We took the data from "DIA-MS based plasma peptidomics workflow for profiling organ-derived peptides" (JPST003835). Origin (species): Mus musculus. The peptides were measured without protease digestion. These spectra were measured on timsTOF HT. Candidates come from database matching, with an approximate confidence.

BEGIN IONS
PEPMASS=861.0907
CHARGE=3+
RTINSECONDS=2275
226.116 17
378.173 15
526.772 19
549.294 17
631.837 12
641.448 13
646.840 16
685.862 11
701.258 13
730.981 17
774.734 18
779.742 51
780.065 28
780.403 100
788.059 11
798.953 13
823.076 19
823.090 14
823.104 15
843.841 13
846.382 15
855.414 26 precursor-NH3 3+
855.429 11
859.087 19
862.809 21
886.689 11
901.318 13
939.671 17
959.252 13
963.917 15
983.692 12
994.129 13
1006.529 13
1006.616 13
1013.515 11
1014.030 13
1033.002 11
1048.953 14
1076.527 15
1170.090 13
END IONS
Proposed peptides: {"DEPQSQWDKVKDFANVYVDAVK": "60%"}
Neutral mass: 2580.250 Da